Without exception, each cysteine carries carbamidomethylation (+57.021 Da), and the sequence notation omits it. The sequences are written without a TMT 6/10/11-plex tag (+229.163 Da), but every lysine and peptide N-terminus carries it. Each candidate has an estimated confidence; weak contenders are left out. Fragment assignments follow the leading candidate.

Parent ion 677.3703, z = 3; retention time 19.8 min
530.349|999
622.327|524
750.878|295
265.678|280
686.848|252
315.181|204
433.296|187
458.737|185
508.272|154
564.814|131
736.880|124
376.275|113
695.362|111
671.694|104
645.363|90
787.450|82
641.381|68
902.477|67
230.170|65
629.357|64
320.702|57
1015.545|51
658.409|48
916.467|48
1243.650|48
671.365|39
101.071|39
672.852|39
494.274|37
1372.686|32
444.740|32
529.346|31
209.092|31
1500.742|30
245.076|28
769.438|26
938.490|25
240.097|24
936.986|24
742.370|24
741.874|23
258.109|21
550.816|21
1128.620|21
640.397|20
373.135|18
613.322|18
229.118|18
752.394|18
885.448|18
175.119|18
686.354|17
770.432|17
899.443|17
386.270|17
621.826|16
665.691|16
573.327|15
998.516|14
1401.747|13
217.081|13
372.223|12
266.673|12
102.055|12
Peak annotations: y1 +K (376.275); y2 +G (433.296); y3 +P (530.349); y3^2 (265.678); y4 +Q (658.409); y5 +E (787.450); y6 +D (902.477); y11 (1401.747); b1 +R (386.270); b3 +QD (629.357); b3^2 (315.181); b6 +GTE (916.467); b6^2 (458.737); b7 +V (1015.545); b7^2 (508.272); b8 +L (1128.620); b8^2 (564.814); b9 +D (1243.650); b9^2 (622.327); b10 +E (1372.686); b10^2 (686.848); b11 +Q (1500.742); b11^2 (750.878); y4-18 (640.397); y4-17 (641.381); y5-18 (769.438); y6-17 (885.448); b6-17 (899.443); b7-17 (998.516); b9-18^2 (613.322); b11-18^2 (741.874); b11-17^2 (742.370); precursor-18^3 (671.365); precursor-17^3 (671.694); int DE-28 (217.081); int EV (229.118); int EQ-18 (240.097); int DE (245.076); int EQ (258.109); int DEQ (373.135); imm Q (101.071); imm E (102.055); intact tag (230.170)
ID: RQDGTEVLDEQPGK
How sure: firm
Molecular formula: C80[13C]8H146N22[15N]2O30
Calculated mass: 2029.0846 Da
Precursor mass error: +2.2 ppm
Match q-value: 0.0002
Observed mass: 2029.089 Da
Order taken from the database: Q2-D3, G4-E6

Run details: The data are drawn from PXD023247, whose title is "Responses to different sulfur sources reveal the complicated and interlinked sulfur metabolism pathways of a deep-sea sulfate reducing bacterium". Species of origin: Oceanidesulfovibrio marinus. Experimental condition: run type: fraction series; strain: CS1; material: cells. The digestion used trypsin. Precursors were fragmented using HCD; instrument: Q Exactive Plus.